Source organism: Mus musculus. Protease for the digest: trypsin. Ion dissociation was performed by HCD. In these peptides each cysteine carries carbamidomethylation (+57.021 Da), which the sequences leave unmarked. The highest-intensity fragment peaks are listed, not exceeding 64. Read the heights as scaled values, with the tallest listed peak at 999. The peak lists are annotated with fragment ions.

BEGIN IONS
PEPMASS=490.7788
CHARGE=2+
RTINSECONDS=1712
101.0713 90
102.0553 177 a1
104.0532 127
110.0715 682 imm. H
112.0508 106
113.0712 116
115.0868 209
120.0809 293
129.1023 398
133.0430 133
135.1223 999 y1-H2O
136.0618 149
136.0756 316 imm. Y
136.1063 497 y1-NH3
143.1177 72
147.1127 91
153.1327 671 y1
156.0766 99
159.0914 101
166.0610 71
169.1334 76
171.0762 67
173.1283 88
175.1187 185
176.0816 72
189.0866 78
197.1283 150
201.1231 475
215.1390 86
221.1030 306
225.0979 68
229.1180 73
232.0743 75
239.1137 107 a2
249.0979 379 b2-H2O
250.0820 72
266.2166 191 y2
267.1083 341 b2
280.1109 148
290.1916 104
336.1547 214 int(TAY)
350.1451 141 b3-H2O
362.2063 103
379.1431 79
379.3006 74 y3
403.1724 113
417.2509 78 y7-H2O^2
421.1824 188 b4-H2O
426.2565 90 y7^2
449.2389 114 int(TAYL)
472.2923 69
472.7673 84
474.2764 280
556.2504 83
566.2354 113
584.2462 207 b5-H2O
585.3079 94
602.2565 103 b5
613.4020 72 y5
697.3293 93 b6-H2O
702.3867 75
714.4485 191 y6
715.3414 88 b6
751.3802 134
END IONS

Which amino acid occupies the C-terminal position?
The residue is lysine (K).

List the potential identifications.
1. EHTAYLIK(+6) [99%]

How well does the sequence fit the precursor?
Taking 490.7790 as the calculated m/z, the error equals -0.4 ppm.

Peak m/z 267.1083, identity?
m/z 267.1083 is identified as b2, representing the first 2 residues (EH), charge 1+.